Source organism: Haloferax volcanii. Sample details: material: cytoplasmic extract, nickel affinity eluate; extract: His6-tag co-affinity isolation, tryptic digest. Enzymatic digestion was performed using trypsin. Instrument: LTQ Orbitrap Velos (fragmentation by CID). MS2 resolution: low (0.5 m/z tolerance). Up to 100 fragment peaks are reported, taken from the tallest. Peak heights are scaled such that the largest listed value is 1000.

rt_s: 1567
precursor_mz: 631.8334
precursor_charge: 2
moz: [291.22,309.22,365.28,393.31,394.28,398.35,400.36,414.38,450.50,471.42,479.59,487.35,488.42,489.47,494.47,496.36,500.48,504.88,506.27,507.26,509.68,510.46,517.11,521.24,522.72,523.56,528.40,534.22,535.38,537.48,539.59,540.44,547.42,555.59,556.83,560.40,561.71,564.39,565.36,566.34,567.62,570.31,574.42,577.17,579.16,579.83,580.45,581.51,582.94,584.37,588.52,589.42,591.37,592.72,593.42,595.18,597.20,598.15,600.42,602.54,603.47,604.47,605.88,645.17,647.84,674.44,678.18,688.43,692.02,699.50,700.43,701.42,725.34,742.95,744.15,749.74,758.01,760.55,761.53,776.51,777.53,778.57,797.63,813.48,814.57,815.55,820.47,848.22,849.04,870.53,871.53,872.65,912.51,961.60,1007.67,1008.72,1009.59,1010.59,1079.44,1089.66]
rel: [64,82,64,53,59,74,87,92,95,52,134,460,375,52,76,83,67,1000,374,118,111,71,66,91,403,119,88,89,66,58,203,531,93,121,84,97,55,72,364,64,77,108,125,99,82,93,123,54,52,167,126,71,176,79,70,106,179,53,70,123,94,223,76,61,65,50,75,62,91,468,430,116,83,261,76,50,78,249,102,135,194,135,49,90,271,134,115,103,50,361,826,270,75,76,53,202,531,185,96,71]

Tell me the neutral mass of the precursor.
M = (m/z − 1.00728) × 2 = 1261.652 Da.

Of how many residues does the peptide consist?
The peptide is 12 residues long.

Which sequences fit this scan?
ALAHGNPDLAQR (confidence 0.99)

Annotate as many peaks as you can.
y4 487.35
y5 602.54
y6 699.50
y7 813.48
y8 870.53
y9 1007.67
b4 393.31
b5 450.50
b6 564.39
b8 776.51
y5-18 584.37
b6-17 547.42
b9-18 871.53
a4 365.28
b9-18 iso1 872.65

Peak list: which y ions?
y4, y5, y6, y7, y8 and y9.

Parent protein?
AbrB/MazE/SpoVT family DNA-binding domain-containing protein (FQA18_03420, A0A558GDY4), residues 156 to 167.